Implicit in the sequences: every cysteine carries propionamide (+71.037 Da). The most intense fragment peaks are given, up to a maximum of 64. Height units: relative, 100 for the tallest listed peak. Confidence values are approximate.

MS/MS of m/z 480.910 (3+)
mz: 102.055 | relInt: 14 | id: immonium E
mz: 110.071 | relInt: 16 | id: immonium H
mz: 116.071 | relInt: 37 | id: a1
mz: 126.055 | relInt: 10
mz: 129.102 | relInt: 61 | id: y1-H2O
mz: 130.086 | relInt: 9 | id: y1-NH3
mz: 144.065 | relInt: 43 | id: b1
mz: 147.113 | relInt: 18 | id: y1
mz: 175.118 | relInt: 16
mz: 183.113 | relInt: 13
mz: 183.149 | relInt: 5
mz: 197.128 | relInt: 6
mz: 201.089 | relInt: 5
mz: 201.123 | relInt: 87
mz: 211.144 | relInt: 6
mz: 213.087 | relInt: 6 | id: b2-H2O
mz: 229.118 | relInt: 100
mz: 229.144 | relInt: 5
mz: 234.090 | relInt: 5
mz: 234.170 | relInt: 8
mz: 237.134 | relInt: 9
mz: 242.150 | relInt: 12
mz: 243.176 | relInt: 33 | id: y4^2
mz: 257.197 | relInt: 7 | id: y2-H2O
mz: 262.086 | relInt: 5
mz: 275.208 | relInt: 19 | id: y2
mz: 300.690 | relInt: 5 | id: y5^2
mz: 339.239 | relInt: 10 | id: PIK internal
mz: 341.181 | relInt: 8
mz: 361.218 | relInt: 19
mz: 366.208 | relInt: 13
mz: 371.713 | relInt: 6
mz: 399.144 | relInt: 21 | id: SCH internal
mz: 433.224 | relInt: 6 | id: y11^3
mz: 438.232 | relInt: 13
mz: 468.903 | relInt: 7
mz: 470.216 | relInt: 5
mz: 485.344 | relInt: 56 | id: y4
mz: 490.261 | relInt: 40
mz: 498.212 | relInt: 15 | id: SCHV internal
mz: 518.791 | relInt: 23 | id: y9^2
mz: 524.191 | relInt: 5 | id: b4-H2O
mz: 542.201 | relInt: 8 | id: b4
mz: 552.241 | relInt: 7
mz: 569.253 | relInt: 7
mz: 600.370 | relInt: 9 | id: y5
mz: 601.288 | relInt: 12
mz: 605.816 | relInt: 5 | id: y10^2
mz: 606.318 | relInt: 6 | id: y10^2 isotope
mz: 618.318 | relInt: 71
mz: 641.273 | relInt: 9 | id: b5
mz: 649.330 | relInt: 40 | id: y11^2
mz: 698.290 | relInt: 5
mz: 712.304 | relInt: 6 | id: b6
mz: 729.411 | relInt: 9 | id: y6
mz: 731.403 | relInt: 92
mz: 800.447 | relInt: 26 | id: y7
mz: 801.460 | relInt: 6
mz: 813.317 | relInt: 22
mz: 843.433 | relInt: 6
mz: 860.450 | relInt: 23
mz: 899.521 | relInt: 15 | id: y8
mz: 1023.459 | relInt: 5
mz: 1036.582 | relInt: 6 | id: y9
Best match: [+42.0106]-TSCHVAEDPIKK (confident)
Monoisotopic mass: 1439.7079 Da
Bond coverage: 10 of 11
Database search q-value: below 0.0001
Taxon: Bos taurus
Measured neutral mass: 1439.708 Da
Order not fixed by the main ion series: P9-I10
Another precursor seems to contribute: VEIQESVR, 2+, precursor 480.26. Ions: y1 = 175.12; b2 = 229.12; y3 = 361.22; y4 = 490.26; y5 = 618.32; y6 = 731.40; y7 = 860.45

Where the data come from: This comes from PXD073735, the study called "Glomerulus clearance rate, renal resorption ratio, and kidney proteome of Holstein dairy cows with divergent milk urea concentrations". Sample organism: Bos taurus. Sample details: strain: German Holstein; material: kidney cortex and medulla; medium: total mixed ration, 15% crude protein. The peptides result from digestion with trypsin. Spectra from Q Exactive HF.